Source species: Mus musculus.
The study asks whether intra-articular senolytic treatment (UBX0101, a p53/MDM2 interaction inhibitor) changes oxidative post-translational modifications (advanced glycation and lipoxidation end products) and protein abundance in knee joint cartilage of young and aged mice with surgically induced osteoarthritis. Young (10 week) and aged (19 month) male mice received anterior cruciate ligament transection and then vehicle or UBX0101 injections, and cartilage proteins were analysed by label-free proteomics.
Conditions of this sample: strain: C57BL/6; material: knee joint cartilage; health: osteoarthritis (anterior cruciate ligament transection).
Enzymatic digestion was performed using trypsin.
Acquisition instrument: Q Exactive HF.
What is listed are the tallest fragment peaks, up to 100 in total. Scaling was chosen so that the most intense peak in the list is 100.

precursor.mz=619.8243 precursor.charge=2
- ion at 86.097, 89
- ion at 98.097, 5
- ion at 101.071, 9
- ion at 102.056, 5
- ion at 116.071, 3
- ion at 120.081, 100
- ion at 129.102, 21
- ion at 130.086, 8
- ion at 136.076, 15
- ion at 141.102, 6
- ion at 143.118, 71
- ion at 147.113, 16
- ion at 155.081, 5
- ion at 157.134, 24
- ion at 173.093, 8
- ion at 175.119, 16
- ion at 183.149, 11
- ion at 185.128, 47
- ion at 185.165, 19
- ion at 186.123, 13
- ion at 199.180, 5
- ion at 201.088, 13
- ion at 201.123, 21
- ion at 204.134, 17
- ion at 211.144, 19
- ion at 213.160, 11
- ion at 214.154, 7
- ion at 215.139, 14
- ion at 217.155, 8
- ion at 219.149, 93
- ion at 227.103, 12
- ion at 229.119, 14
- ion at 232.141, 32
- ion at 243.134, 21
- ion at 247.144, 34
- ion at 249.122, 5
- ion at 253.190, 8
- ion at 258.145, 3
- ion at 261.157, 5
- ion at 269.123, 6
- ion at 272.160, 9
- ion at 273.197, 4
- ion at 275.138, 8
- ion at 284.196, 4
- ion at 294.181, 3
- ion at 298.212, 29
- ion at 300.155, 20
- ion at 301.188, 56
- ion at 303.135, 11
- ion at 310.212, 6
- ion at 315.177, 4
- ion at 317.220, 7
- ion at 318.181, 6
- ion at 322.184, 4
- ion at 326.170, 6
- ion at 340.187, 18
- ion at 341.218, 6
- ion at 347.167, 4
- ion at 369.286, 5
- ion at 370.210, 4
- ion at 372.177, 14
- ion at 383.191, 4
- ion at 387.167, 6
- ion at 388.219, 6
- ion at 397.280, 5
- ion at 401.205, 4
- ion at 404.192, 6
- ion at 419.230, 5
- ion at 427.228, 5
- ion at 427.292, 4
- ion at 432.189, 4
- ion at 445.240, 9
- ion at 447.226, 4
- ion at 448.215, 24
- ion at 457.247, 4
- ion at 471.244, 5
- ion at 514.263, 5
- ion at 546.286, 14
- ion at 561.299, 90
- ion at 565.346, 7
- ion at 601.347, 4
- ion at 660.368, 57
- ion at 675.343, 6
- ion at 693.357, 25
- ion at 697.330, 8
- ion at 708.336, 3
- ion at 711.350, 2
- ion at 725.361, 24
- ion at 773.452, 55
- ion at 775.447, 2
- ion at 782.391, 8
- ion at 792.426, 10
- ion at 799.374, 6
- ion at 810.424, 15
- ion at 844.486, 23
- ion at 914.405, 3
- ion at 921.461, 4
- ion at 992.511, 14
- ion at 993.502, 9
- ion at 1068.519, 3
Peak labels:
* 120.081 = imm. F
* 86.097 = imm. L/I
* 143.118 = a1
* 725.361 = y6
* 129.102 = y1-H2O
* 300.155 = b2
* 147.113 = y1
* 136.076 = imm. Y
* 272.160 = a2
* 782.391 = b7
* 130.086 = y1-NH3
* 269.123 = int. PNG
* 514.263 = y4
* 102.056 = imm. E
* 401.205 = b3
* 432.189 = int. PNGY
* 383.191 = b3-H2O
* 457.247 = y3
* 294.181 = y2
* 1068.519 = y9
* 708.336 = y6-NH3
ID: (cam)-IETIPNGYFK, medium, 70%